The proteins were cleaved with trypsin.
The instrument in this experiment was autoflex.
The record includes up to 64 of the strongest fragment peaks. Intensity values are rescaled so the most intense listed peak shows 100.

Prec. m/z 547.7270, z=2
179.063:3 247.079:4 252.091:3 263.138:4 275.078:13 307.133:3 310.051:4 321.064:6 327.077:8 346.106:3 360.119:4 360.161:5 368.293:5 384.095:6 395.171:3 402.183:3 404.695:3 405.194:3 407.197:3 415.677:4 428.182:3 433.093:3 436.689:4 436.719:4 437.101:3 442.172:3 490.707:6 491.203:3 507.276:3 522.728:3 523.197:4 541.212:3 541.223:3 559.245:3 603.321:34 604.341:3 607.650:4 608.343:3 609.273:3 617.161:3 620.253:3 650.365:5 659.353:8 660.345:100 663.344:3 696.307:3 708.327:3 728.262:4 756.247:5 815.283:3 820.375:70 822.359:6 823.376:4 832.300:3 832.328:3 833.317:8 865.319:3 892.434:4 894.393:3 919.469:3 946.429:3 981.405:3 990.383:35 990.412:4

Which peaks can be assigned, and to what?
263.14,y2+ +PF
603.32,y5+ +PSR
660.35,y6+ +G
820.38,y7+ +C(cam)
490.71,y8++ +C(cam)
275.08,b2+ +NC(cam)
402.18,y7-NH3++
815.28,b7-NH3+

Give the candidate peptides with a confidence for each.
NC(cam)C(cam)GPSRPF
Conf.: very high